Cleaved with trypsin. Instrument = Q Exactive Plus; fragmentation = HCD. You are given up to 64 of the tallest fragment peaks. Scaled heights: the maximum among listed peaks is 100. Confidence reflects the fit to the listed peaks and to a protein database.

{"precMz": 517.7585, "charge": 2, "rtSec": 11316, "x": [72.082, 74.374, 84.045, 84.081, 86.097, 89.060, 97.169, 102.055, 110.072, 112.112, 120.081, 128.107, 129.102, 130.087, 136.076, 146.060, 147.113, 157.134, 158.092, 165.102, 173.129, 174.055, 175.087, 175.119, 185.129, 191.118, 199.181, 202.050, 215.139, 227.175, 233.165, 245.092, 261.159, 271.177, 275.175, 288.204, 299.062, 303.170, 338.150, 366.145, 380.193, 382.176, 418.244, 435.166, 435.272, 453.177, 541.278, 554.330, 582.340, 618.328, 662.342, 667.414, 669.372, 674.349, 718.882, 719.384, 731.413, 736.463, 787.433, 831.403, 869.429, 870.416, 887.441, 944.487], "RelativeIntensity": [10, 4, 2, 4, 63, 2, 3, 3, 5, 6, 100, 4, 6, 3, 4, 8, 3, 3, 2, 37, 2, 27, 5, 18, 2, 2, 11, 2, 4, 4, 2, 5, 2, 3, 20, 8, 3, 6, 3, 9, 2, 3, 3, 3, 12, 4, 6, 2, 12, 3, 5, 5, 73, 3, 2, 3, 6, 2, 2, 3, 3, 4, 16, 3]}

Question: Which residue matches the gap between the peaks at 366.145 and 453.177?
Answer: The difference is 87.032, which corresponds to serine (S), residue mass 87.032.

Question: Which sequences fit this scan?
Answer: FW(diox)SFFLR 0.90

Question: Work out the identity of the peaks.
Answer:
175.119 → y1
288.204 → y2
435.272 → y3
582.340 → y4
669.372 → y5
887.441 → y6
366.145 → b2
453.177 → b3
158.092 → y1-NH3
271.177 → y2-NH3
418.244 → y3-NH3
869.429 → y6-H2O
870.416 → y6-NH3
435.166 → b3-H2O
338.150 → a2
233.165 → int FL-CO
261.159 → int FL
382.176 → int SFF
86.097 → immonium L/I
120.081 → immonium F

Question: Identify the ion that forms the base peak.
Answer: The signal at m/z 120.081 corresponds to immonium F, namely the immonium ion of phenylalanine.